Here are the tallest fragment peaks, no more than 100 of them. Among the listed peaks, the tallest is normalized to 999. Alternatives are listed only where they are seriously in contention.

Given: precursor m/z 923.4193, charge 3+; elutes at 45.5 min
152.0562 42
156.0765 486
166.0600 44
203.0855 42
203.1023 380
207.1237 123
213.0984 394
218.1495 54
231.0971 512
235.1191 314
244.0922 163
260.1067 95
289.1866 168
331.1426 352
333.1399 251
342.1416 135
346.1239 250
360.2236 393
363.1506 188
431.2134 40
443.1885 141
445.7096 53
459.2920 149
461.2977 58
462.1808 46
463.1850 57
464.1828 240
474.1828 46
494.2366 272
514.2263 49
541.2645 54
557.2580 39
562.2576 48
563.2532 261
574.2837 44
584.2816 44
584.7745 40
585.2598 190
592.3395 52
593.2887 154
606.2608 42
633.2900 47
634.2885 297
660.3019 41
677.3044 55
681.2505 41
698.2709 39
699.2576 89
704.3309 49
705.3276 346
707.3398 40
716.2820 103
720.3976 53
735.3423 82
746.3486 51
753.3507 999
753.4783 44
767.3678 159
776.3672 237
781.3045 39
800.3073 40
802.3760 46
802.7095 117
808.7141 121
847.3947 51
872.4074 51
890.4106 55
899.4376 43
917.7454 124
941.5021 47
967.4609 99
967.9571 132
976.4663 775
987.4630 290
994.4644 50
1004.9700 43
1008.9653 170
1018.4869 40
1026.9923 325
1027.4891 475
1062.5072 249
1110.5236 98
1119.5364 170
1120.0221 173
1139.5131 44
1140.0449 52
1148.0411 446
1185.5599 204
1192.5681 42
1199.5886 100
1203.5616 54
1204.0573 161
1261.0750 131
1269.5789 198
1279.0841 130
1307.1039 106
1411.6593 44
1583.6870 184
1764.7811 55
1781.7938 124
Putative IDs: {"TEDQGNATPSERAPEPTPHPAAATEGH": "high, 99%"}
Modified residues: none
Chemical formula: C114H174N36O45
Precursor mass error: -2.6 ppm
Neutral mass: 2767.236 Da
Peak labels:
156.0765  y1
203.1023  a2
207.1237  internal-PH-CO
213.0984  y2
231.0971  b2
235.1191  internal-PH
244.0922  internal-DQ
342.1416  y3
346.1239  b3
443.1885  y4
445.7096  y9++
474.1828  b4
494.2366  y10++
514.2263  y5
541.2645  internal-PAAATE
584.2816  y12-H2O++
585.2598  y6
593.2887  y12++
698.2709  b7-H2O
699.2576  b7-NH3
716.2820  b7
735.3423  y8-H2O
753.3507  y8
800.3073  b8-NH3
872.4074  y9-H2O
890.4106  y9
917.7454  precursor-NH3+++
967.4609  y19-H2O++
967.9571  y19-NH3++
976.4663  y19++
987.4630  y10
1018.4869  y20-NH3++
1026.9923  y20++
1027.4891  y20++ M+1
1062.5072  y21++
1110.5236  y22-H2O++
1119.5364  y22++
1148.0411  y23++
1185.5599  y12
1203.5616  y24-NH3++
1261.0750  y25-NH3++
1269.5789  y25++
1307.1039  b26++
1411.6593  y14
1583.6870  b15
1764.7811  b17-NH3
1781.7938  b17

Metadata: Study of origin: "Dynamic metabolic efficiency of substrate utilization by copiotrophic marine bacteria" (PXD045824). The study's record names Alteromonas macleodii and Ruegeria pomeroyi DSS-3. Sample details: strain: DSS-3; material: cells; medium: acetate. Enzyme used for proteolysis: trypsin. Mass spectrometer: Orbitrap Fusion.